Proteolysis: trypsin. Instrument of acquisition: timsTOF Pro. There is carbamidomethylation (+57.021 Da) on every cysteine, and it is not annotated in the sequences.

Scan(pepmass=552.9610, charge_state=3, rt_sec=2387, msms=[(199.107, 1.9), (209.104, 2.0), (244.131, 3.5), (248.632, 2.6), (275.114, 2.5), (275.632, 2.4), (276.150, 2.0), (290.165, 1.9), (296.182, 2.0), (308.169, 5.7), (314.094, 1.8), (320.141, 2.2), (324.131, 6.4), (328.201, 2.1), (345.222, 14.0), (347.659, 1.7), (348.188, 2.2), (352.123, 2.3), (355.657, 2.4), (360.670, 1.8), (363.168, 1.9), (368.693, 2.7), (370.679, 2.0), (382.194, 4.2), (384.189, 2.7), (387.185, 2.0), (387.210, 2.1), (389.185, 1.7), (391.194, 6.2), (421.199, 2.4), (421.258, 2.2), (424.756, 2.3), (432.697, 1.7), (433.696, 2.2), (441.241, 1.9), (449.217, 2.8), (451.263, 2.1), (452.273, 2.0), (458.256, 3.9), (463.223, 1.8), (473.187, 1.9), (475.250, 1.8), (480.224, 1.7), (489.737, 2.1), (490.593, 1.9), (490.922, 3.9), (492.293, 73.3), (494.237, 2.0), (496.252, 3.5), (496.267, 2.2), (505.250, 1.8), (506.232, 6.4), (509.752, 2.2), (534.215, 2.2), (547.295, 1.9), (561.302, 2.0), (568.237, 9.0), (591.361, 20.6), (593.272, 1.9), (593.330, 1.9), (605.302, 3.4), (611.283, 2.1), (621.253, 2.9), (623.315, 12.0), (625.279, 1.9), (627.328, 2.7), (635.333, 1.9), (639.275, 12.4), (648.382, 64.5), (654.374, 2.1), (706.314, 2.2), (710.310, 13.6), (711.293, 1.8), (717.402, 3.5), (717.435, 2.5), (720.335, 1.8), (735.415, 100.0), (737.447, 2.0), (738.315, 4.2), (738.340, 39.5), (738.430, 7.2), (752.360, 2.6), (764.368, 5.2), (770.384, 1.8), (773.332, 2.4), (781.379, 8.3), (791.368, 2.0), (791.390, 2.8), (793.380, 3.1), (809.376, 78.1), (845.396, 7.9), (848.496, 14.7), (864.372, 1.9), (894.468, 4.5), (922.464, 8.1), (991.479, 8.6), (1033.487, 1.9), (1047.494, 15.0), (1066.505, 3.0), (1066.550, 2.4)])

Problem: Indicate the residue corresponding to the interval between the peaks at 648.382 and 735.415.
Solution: Gap: 87.033 | Match: serine (S) | Residue mass: 87.032

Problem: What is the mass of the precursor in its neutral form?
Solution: With 1.00728 as the proton mass, (m/z − 1.00728) × 3 = 1655.861 Da.

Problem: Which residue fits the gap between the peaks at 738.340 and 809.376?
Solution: They sit 71.036 apart, and that matches alanine (A) (residue mass 71.037).

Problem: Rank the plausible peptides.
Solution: VAHDTVDALSGVFLGR
Chance of being right: 99%
Other contenders: none

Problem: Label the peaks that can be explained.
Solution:
735.415	y7
809.376	b8
492.293	y4
648.382	y6
738.340	b7
591.361	y5
848.496	y8
345.222	y3
623.315	b6
991.479	b10-H2O
781.379	a8
922.464	b9
506.232	b5-H2O
324.131	int AHD
391.194	int SGVF
308.169	b3
894.468	a9
496.252	b10-H2O++
717.402	y7-H2O
605.302	b6-H2O
1066.505	b11
424.756	y8++
328.201	y3-NH3
451.263	y9-H2O++
296.182	y5++
387.185	int TVDA
791.368	b8-H2O
209.104	int AH
290.165	b3-H2O
360.670	b7-H2O++
505.250	b10++
720.335	b7-H2O
770.384	y15-H2O++

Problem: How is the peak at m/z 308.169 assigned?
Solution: The ion observed at m/z 308.169 is b3. It represents the first 3 residues (VAH), charge 1+.